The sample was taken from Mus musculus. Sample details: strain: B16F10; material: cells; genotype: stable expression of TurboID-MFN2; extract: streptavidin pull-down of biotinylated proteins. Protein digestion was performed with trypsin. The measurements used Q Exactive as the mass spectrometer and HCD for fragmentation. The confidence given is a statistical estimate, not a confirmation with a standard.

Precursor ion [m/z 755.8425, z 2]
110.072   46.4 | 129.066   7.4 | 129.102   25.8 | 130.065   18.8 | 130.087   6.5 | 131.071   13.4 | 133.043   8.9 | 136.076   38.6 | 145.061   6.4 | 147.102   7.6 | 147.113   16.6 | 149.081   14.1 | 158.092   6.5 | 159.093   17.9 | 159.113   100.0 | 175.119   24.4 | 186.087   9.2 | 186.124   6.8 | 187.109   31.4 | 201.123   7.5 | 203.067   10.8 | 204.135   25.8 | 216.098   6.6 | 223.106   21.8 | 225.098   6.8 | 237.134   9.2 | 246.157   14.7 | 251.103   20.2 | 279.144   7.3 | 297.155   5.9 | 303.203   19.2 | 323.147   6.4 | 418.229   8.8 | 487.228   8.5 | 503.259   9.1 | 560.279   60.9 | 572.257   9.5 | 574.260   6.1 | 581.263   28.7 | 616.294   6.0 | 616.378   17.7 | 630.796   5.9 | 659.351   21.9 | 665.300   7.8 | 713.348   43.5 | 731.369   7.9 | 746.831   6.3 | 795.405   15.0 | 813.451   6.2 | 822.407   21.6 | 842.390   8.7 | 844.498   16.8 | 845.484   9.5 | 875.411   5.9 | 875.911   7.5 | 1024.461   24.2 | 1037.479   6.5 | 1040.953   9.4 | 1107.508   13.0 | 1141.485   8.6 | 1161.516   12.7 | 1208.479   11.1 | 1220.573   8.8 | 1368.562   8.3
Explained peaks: 110.07 is H immonium; 129.10 is y1-H2O; 130.09 is y1-NH3; 136.08 is Y immonium; 147.11 is y1; 186.12 is y2-H2O; 187.11 is y2-NH3; 204.14 is y2; 223.11 is a2; 251.10 is b2; 303.20 is y3; 418.23 is y4; 487.23 is b4; 572.26 is y11-H2O++; 574.26 is b5; 581.26 is y11++; 630.80 is y12++; 746.83 is precursor-H2O++; 822.41 is y8; 1024.46 is y10; 1161.52 is y11; 1208.48 is b11
Rank 1: SYVHSDAFADDVGK (99%)
Theoretical neutral mass: 1509.6736 Da | Precursor error: -2.1 ppm | Explained intensity: 40% | Bonds covered: 9 of 13 | Order not fixed by the main ion series: S1-Y2, A7-D10